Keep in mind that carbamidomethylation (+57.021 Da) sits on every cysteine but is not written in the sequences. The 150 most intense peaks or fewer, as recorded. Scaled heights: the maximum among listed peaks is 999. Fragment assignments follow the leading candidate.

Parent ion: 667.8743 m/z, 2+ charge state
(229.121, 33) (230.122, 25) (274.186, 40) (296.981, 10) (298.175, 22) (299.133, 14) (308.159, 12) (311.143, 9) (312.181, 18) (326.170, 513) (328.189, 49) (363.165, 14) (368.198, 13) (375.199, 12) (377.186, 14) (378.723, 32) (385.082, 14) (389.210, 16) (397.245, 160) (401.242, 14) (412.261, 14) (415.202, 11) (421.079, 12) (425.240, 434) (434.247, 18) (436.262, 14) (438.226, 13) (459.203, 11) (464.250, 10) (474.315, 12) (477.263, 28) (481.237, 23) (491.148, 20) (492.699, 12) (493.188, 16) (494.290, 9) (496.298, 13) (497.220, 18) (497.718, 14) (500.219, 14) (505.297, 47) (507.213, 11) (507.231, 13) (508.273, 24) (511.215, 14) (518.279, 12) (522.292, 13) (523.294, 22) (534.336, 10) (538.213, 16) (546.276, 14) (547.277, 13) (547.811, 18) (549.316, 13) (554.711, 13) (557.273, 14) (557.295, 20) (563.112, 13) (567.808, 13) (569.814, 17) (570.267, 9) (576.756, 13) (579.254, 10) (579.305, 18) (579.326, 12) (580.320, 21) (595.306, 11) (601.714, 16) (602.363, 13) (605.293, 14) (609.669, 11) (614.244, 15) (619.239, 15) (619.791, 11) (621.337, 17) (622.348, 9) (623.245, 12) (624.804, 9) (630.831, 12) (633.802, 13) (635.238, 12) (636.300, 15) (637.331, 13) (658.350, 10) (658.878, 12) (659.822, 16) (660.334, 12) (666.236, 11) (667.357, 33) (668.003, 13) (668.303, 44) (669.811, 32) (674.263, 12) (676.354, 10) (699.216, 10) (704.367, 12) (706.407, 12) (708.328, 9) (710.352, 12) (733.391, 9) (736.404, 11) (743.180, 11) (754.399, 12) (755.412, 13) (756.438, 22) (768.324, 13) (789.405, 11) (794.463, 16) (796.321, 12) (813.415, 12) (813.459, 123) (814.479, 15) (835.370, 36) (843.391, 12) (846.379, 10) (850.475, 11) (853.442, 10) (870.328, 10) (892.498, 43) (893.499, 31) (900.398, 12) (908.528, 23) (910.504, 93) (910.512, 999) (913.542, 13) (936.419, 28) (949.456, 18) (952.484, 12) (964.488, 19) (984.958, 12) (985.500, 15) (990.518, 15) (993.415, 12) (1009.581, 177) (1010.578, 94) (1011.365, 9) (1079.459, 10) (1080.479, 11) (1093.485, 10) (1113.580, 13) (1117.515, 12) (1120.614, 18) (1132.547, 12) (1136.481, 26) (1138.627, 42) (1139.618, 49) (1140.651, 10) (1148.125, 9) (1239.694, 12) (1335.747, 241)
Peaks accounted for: y9 at 910.512; b3 at 326.170; b4 at 425.240; y10 at 1009.581; a4 at 397.245; y8 at 813.459; y10 13C at 1010.578; int. VEV at 328.189; y10^2 at 505.297; y9-18 at 892.498; y11 at 1138.627; y7^2 at 378.723; y9-18 13C at 893.499; a3 at 298.175; y7 at 756.438; y11-18 at 1120.614; y11^2 at 569.814; b5 at 522.292; y5 at 602.363; b3-18 at 308.159; p-18^2 at 658.878; b7-18 at 658.350; b8 at 733.391
Peptide: PVEVPGPGQSVIR [very strong, 99%]
PTMs: none
Theoretical neutral mass: 1333.7354 Da
Intensity explained: 57%
Bond coverage: 6 of 12
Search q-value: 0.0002
From protein: Chemotaxis protein CheA (cheAI, A0A0H3C5E9)
Location: 351-363
Taxon: Caulobacter vibrioides
Peptide ends: one end was not made by the enzyme
Order taken from the database: P1-V2, P7-G8, Q9-R13

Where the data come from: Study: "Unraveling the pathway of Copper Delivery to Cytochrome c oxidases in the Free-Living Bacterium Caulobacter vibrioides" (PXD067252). The origin of the sample is Caulobacter vibrioides NA1000. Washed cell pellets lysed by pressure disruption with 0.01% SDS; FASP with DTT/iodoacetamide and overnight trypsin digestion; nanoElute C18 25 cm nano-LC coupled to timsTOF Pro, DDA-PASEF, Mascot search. Recorded for this sample: strain: NA1000; material: whole cells. Digestion protease: trypsin. The mass spectrometer used for acquisition was timsTOF Pro.